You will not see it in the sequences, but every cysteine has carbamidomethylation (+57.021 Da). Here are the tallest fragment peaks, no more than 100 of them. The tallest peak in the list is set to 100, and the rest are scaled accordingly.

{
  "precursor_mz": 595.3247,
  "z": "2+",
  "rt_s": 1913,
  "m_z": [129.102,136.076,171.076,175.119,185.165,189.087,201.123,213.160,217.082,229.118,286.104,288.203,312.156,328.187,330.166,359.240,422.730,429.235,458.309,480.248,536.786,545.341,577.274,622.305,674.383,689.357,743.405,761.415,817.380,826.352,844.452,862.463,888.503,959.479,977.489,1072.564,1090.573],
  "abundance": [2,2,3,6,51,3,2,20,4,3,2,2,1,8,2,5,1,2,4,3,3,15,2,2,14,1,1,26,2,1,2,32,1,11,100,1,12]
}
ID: VLDTSESVALR [very high, 99%]
Modifications: none
Formula: C50H88N14O19
Theoretical neutral mass: 1188.6350 Da
Precursor error: -0.1 ppm
Share of listed intensity explained: 96%
Cleavages seen: 10 of 10
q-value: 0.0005
From protein: Collagen alpha-1(VI) chain (COL6A1, P12109)
Position in protein: 41-51
Measured neutral mass: 1188.635 Da
Termini: one end was not made by the enzyme
Peak labels: 977.49 y9; 185.17 a2; 862.46 y8; 761.42 y7; 213.16 b2; 545.34 y5; 674.38 y6; 1090.57 y10; 959.48 y9-H2O; 328.19 b3; 175.12 y1; 359.24 y3; 217.08 int(DT); 458.31 y4; 229.12 int(LD); 480.25 y9-H2O(2+); 536.79 y10-H2O(2+); 171.08 int(TS-H2O); 189.09 int(TS); 429.24 b4; 201.12 int(LD-CO); 288.20 y2; 844.45 y8-H2O; 330.17 int(LDT); 1072.56 y10-H2O; 422.73 y8-H2O(2+); 312.16 int(LDT-H2O); 743.41 y7-H2O

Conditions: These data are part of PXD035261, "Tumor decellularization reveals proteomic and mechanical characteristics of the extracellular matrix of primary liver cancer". Taxonomy: Homo sapiens. Digestion: trypsin. Setup: Orbitrap Fusion Lumos, HCD.